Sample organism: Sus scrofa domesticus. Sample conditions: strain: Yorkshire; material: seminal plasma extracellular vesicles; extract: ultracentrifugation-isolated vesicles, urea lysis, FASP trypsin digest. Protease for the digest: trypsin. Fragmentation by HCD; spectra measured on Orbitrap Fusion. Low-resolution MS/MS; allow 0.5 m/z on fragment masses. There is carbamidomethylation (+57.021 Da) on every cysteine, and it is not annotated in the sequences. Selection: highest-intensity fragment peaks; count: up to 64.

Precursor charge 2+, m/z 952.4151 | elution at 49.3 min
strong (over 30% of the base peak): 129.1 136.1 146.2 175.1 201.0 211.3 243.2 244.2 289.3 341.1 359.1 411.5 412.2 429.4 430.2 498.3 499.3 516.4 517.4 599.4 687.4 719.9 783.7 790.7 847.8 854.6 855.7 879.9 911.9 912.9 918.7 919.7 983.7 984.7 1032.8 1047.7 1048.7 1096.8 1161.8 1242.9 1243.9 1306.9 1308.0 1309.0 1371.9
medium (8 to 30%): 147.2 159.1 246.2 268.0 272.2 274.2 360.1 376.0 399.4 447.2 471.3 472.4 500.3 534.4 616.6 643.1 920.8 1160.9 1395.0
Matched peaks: 616.6 = y4, 687.4 = y5 +A, 847.8 = y6 +C, 918.7 = y7 +A, 1047.7 = y8 +E, 1160.9 = y9 +L, 289.3 = b2 +QC, 447.2 = b4 +SA, 534.4 = b5 +S, 272.2 = b2-NH3, 429.4 = b4-H2O, 516.4 = b5-H2O, 1048.7 = y8 13C
Peptide: QCSASPLLEACAFM(ox)M(ox)R
Probability correct: 99%
Competing matches: none close
Mods: oxidation on M14 and oxidation on M15 | Molecular formula: C77H126N22O26S4 | Monoisotopic mass: 1902.8096 Da | Error: +3.1 ppm | Bonds covered: 9 of 15 | Protein: Lactotransferrin (LTF, A0A8D0N0Q6) | Species: Sus scrofa | Residues whose order the peaks leave open: Q1-C2, S3-A4, P6-L7, F13-R16